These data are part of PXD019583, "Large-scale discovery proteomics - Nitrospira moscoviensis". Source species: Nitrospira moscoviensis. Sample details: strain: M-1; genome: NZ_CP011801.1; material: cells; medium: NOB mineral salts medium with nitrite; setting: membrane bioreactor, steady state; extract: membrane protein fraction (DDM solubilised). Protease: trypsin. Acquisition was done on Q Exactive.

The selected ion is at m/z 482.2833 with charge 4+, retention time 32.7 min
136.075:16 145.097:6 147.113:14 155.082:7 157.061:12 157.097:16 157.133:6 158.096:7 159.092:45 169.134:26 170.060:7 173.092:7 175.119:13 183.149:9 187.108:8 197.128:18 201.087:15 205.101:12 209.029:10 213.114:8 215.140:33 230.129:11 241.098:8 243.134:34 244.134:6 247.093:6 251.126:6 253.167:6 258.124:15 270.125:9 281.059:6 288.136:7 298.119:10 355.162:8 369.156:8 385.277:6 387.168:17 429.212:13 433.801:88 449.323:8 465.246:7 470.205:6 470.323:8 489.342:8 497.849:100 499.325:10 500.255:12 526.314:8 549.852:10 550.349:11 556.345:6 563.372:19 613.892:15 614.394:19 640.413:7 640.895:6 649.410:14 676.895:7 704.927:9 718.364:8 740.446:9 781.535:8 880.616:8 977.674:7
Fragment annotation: 145.10 -> internal AT-CO; 147.11 -> y1; 155.08 -> internal AT-H2O; 159.09 -> imm. W; 169.13 -> internal PV-CO; 173.09 -> internal AT; 197.13 -> internal PV; 201.09 -> internal AE; 215.14 -> a2; 230.13 -> internal WA-CO; 243.13 -> b2; 258.12 -> internal WA; 369.16 -> internal EWA-H2O; 387.17 -> internal EWA; 429.21 -> b3; 449.32 -> y7^2+; 497.85 -> y8^2+; 500.26 -> b4; 563.37 -> y9^2+; 613.89 -> y10^2+; 614.39 -> y10^2+ isotope; 640.41 -> y11-H2O^2+; 640.90 -> y11-NH3^2+; 649.41 -> y11^2+; 704.93 -> y12-H2O^2+; 740.45 -> y13-H2O^2+; 781.54 -> y6-NH3; 880.62 -> y7-NH3
Peptide call: IEWAEATMPVLRLIRK (prob. 0.99)
Elemental formula: C88H148N24O22S | Calculated monoisotopic mass: 1925.0921 Da | Mass error: +6.2 ppm | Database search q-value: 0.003 | Organism: Nitrospira moscoviensis | Precursor neutral mass: 1925.104 Da